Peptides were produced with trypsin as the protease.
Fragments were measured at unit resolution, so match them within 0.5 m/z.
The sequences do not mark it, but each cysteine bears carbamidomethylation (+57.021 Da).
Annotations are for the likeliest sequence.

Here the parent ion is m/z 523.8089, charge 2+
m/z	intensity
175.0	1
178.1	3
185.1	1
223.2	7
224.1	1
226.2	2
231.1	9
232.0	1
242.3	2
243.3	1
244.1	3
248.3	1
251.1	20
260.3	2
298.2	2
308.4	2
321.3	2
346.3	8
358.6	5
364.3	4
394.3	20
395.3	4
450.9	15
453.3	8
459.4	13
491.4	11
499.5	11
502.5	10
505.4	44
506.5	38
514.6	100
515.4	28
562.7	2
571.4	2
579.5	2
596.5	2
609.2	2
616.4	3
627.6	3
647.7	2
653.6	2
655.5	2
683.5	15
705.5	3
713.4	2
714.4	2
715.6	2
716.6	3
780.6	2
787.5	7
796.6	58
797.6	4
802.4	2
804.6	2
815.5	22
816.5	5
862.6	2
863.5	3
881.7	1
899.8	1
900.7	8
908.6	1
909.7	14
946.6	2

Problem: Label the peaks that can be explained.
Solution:
260.3  y2 +LK
596.5  y5 +QHA
683.5  y6 +S
796.6  y7 +L
909.7  y8 +L
251.1  b2 +HL
364.3  b3 +L
716.6  b6 +SQH
787.5  b7 +A
394.3  b7^2
900.7  b8 +L
450.9  b8^2
242.3  y2-H2O
346.3  b3-H2O
223.2  a2
514.6  precursor-H2O^2
797.6  y7 iso1

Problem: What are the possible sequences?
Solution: HLLSQHALK, 99%

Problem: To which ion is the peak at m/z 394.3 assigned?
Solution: m/z 394.3 corresponds to b7^2, i.e. the first 7 residues (HLLSQHA), charge 2+.

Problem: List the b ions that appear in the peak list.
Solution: b2, b3, b6, b7 and b8.

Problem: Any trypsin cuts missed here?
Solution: Missed cleavages: none.